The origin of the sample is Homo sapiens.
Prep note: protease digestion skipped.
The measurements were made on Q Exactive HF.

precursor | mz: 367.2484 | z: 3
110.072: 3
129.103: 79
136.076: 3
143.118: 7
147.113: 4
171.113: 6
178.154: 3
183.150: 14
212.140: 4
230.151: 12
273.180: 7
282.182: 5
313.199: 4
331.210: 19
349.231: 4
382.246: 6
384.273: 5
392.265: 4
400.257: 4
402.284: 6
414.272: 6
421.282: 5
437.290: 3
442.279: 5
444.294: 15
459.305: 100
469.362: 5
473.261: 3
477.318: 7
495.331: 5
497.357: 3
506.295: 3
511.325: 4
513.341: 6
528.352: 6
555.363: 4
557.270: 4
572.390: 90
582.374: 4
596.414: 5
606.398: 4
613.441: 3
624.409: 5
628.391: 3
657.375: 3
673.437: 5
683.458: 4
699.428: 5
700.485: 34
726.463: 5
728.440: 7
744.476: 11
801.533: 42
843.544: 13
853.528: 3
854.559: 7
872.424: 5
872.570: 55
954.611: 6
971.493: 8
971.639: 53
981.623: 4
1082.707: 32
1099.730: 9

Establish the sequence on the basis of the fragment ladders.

Precursor m/z = 367.2484, charge = 3+, neutral mass = 1098.723 Da.

For the y series, read from the C-terminus and start from water plus a proton (19.018):
y1 147.113: +128.095 = K
y3 402.284: +255.171 = a gap, perhaps R + V
y4 459.305: +57.021 = G
y5 572.390: +113.085 = L/I
y6 700.485: +128.095 = K
y7 801.533: +101.048 = T
y8 872.570: +71.037 = A
y9 971.639: +99.069 = V
What remains between the final y ion and the whole peptide (MH+)? 128.09 = K

b ladder as read from the N-terminus, with a proton (1.007) as the base:
b ion 400.257: +399.250 = an open gap
b ion 528.352: +128.095 = K

What the steps support is KVATKLG[255.171]K; they leave the rest open. L stands for leucine or isoleucine, which have the same mass.

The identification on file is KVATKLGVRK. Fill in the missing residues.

VR weighs 255.170, for the gap of 255.171.
Total: 1098.724 Da calculated, 1098.723 Da from the precursor.

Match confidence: 0.99
Annotation:
y1-18: 129.103
int(VA-28): 143.118
y1: 147.113
int(VA): 171.113
int(TK-18): 212.140
int(TK): 230.151
b3-17: 282.182
int(GVR): 313.199
b4-18: 382.246
y3-18: 384.273
y7-18^2+: 392.265
b4: 400.257
y3: 402.284
int(ATKL): 414.272
y4-17: 442.279
y4: 459.305
b9^2+: 477.318
b5-17: 511.325
b5: 528.352
y5-17: 555.363
y5: 572.390
b6-17: 624.409
y6-17: 683.458
y6: 700.485
y7: 801.533
y8-18: 854.559
y8: 872.570
y9-17: 954.611
y9: 971.639
p: 1099.730